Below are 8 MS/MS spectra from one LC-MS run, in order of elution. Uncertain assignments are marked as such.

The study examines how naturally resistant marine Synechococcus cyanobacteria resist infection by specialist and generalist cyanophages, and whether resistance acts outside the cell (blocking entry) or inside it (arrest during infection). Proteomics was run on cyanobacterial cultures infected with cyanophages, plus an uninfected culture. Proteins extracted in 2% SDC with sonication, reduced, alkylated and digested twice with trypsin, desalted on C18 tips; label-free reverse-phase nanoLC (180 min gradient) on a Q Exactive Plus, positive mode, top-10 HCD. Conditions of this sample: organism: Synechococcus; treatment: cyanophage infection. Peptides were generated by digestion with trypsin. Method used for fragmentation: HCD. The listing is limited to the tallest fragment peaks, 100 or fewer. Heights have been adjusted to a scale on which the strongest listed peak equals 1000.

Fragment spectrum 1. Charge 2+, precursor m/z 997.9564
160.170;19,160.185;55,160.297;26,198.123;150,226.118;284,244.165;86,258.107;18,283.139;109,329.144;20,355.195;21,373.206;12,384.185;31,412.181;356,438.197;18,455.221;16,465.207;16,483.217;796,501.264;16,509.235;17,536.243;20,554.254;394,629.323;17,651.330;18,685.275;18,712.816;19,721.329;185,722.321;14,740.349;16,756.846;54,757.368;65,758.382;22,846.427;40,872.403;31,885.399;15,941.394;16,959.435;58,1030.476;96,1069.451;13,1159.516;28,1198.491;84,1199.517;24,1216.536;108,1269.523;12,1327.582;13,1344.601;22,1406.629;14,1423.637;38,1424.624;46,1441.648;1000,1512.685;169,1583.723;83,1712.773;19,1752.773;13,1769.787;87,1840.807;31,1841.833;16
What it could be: unidentified
Neutral mass: 1993.898 Da

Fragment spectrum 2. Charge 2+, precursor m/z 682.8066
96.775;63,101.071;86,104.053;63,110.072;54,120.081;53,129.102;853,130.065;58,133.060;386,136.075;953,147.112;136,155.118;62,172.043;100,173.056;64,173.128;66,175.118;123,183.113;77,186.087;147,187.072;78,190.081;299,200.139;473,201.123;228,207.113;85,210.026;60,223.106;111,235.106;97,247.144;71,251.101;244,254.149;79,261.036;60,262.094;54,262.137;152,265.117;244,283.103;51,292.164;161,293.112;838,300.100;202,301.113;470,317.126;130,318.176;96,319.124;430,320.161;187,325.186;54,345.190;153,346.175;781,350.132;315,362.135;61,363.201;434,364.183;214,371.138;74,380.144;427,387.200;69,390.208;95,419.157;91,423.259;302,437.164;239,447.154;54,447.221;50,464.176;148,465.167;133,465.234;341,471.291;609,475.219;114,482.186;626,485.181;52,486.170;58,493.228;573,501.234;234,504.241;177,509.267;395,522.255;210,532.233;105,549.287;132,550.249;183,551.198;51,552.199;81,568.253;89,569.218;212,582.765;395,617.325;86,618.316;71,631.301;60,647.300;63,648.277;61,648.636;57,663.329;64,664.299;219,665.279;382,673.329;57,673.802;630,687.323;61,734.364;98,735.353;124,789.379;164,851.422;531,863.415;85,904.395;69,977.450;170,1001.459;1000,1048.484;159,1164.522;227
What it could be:
#1 QGMAN[Deamidated]QANSSIDK, tentative
#2 QGMANQ[Deamidated]ANSSIDK, speculative
#3 QGMANQAN[Deamidated]SSIDK, speculative
The doubt is over which residue is modified.
Neutral mass: 1363.599 Da
Peak labels for the first candidate: 147.112: y1, 262.137: y2, 549.287: y5, 663.329: y6, 734.364: y7, 977.450: y9, 1048.484: y10, 186.087: b2, 317.126: b3, 129.102: y1-H2O, 300.100: b3-NH3, 371.138: b4-NH3, 485.181: b5-H2O, 101.071: a1, 673.802: p-H2O²⁺, 104.053: immonium M

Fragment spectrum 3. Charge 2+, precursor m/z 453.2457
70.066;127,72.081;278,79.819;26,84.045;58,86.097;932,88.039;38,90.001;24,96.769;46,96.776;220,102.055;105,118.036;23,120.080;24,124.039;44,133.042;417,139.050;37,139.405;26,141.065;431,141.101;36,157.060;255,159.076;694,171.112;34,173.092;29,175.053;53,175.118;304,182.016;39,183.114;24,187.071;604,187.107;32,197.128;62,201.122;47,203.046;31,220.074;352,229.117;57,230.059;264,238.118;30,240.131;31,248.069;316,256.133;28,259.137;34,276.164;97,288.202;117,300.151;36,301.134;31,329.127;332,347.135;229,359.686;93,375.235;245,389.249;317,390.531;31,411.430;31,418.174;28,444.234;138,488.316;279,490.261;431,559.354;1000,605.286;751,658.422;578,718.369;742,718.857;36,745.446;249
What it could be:
#1 C[Carbamidomethyl]SVIAVTR, good
#2 C[Carbamidomethyl]SVAIVTR, speculative
The peaks leave doubt about the order of one residue pair.
Modifications: carbamidomethylation on C1
Calculated monoisotopic mass: 904.4800 Da
Error: -3.5 ppm
Cleavages seen: 6 of 7
Neutral mass: 904.477 Da
Order not shown by the fragments: I4-A5
Peak labels for the first candidate: 175.118: y1, 276.164: y2, 375.235: y3, 559.354: y5, 658.422: y6, 745.446: y7, 248.069: b2, 347.135: b3, 259.137: y2-NH3, 230.059: b2-H2O, 329.127: b3-H2O, 133.042: a1, 220.074: a2, 444.234: p-H2O²⁺, 171.112: int AV, 183.114: int VT-H2O, 187.107: int SV, 201.122: int VT, 72.081: immonium V, 86.097: immonium L/I

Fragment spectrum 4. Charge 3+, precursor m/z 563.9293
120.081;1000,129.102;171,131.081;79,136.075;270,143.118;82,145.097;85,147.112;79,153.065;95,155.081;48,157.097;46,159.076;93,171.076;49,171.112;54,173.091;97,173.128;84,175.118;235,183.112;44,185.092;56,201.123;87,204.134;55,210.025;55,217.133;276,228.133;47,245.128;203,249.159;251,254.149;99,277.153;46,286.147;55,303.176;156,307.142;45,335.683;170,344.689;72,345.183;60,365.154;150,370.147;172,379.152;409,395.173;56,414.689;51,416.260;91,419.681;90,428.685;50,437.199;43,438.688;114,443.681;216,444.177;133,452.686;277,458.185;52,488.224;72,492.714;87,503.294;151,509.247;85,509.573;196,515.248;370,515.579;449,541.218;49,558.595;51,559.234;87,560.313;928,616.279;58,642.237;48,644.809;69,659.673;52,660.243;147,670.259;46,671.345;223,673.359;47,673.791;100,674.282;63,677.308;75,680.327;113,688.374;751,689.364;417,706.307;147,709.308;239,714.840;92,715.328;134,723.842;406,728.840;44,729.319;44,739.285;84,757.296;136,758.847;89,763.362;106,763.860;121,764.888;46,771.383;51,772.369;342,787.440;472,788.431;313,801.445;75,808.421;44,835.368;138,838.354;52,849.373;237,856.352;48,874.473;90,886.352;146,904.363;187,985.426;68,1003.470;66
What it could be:
#1 ATVADATSHPNWSM[Oxidation]GK with an M+1 precursor, fair
#2 ATVADATSHPNW[Oxidation]SMGK with an M+1 precursor, speculative
The doubt is over which residue is modified.
Neutral mass: 1688.766 Da (M+1 peak)
Peak labels for the first candidate: 147.112: y1, 204.134: y2, 835.368: y7, 616.279: y11²⁺, 673.791: y12²⁺, 709.308: y13²⁺, 758.847: y14²⁺, 173.091: b2, 129.102: y1-H2O, 677.308: y13-CH4SO²⁺, 155.081: b2-H2O, 254.149: b3-H2O, 145.097: a2

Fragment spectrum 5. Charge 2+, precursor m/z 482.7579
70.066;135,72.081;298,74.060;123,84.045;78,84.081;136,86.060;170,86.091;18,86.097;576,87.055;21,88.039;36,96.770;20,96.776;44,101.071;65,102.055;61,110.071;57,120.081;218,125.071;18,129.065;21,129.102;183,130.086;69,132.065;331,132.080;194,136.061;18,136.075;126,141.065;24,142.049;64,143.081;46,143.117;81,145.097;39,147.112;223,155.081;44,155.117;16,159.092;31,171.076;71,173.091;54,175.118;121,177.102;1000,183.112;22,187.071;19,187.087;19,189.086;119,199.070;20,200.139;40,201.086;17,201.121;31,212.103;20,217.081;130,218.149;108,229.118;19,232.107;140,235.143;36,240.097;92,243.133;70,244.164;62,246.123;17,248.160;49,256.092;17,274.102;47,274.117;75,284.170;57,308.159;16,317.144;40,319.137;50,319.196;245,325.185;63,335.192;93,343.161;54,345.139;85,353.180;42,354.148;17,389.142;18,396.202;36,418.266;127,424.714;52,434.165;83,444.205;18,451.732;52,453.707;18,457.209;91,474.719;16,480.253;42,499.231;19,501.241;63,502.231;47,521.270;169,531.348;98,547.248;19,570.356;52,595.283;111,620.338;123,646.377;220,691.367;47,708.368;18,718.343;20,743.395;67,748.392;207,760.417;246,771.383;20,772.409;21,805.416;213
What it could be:
#1 [Carbamidomethyl]-FNDLVTAK, good
Modifications: carbamidomethylation on the N-terminus
Calculated monoisotopic mass: 963.5025 Da
Error: -1.3 ppm
Cleavages seen: 7 of 7
Neutral mass: 963.501 Da
Order not shown by the fragments: none
Peak labels: 147.112: y1, 218.149: y2, 319.196: y3, 418.266: y4, 531.348: y5, 646.377: y6, 760.417: y7, 319.137: b2, 434.165: b3, 547.248: b4, 129.102: y1-H2O, 130.086: y1-NH3, 200.139: y2-H2O, 201.121: y2-NH3, 743.395: y7-NH3, 177.102: a1, 145.097: int TA-CO, 155.081: int TA-H2O, 173.091: int TA, 229.118: int DL, 343.161: int NDL, 72.081: immonium V, 74.060: immonium T, 84.081: immonium K-NH3, 86.097: immonium L/I, 87.055: immonium N, 88.039: immonium D, 120.081: immonium F

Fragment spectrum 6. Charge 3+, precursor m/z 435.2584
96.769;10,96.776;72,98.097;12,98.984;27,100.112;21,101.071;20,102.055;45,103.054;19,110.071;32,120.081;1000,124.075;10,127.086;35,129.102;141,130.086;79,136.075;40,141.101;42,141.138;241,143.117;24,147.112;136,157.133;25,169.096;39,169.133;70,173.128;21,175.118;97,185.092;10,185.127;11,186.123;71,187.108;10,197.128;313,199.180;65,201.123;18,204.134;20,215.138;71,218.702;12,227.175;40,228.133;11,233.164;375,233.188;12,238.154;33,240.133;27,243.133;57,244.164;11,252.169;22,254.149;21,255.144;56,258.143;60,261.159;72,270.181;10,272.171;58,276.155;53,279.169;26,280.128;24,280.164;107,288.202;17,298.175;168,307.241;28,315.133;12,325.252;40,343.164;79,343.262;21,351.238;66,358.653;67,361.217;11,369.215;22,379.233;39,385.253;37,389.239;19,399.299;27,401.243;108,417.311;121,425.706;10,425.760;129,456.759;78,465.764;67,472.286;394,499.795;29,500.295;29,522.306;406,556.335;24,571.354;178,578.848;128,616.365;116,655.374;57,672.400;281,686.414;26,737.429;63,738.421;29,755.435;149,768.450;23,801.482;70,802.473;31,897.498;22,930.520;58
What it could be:
#1 FLLEK[Carbamidomethyl]GGLLEK, tentative
Neutral mass: 1302.753 Da
Peak labels: 147.112: y1, 276.155: y2, 389.239: y3, 616.365: y6, 801.482: y7, 401.243: y7²⁺, 930.520: y8, 465.764: y8²⁺, 522.306: y9²⁺, 578.848: y10²⁺, 261.159: b2, 129.102: y1-H2O, 130.086: y1-NH3, 258.143: y2-H2O, 456.759: y8-H2O²⁺, 233.164: a2, 228.133: int GGL, 102.055: immonium E, 120.081: immonium F

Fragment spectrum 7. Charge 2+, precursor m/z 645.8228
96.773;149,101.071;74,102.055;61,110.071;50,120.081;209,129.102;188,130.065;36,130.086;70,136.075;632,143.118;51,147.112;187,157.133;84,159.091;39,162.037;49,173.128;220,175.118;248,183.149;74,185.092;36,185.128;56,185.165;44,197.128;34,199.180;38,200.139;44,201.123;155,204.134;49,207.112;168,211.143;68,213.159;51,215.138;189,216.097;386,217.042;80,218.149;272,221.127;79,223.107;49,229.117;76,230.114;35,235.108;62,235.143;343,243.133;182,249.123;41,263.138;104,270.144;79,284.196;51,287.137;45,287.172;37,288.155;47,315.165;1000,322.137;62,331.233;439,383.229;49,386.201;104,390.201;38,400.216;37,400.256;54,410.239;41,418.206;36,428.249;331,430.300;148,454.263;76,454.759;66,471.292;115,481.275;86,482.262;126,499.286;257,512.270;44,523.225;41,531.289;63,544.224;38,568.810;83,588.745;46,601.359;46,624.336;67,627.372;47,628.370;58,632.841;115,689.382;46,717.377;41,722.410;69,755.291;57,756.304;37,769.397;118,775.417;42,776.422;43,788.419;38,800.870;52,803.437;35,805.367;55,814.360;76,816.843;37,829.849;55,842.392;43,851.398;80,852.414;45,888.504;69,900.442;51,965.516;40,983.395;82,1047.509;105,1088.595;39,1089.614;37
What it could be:
#1 LEFMGFVQYR with an M+1 precursor, speculative
Neutral mass: 1289.631 Da (M+1 peak)
Peak labels: 175.118: y1, 769.397: y6, 900.442: y7, 1047.509: y8, 243.133: b2, 390.201: b3, 215.138: a2, 101.071: immonium Q, 102.055: immonium E, 120.081: immonium F, 136.075: immonium Y

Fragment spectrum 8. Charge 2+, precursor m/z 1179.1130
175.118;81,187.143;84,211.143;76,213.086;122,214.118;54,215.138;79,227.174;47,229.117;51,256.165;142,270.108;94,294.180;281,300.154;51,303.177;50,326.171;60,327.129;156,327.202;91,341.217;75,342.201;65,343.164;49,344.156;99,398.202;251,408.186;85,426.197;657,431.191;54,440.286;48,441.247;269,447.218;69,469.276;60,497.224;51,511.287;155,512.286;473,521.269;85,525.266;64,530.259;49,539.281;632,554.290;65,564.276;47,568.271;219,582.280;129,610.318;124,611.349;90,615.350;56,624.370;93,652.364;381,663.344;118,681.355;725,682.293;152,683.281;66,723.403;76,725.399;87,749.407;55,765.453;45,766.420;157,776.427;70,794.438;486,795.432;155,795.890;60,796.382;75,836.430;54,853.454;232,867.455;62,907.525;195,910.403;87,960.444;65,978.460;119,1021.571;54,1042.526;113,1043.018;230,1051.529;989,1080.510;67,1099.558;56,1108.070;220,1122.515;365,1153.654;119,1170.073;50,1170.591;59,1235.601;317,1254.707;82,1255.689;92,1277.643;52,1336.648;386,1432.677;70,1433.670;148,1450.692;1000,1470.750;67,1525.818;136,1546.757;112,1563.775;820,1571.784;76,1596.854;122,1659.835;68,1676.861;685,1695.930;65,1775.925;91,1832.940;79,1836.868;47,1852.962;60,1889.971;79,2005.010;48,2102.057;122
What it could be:
#1 AALPDGGVIINTLN[Ammonia-loss]GDQNVAFFK, fair
Neutral mass: 2356.211 Da
Peak labels: 294.180: y2, 441.247: y3, 512.286: y4, 611.349: y5, 725.399: y6, 853.454: y7, 1122.515: y10, 1235.601: y11, 1336.648: y12, 1450.692: y13, 1563.775: y14, 1676.861: y15, 1775.925: y16, 1832.940: y17, 1889.971: y18, 2005.010: y19, 2102.057: y20, 1051.529: y20²⁺, 1108.070: y21²⁺, 256.165: b3, 525.266: b6, 582.280: b7, 681.355: b8, 794.438: b9, 907.525: b10, 1021.571: b11, 836.430: y7-NH3, 1432.677: y13-H2O, 1433.670: y13-NH3, 1546.757: y14-NH3, 1659.835: y15-NH3, 1042.526: y20-H2O²⁺, 1043.018: y20-NH3²⁺, 1099.558: y21-NH3²⁺, 564.276: b7-H2O, 663.344: b8-H2O, 776.427: b9-H2O, 554.290: a7, 1170.591: p-NH3²⁺, 187.143: int TL-CO, 211.143: int LP, 213.086: int PD, 214.118: int NV, 215.138: int TL, 227.174: int II, 270.108: int PDG, 326.171: int LPD, 327.129: int PDGG, 327.202: int GGVI, 341.217: int IIN, 426.197: int NTLN[Ammonia-loss], 440.286: int VIIN, 539.281: int PDGGVI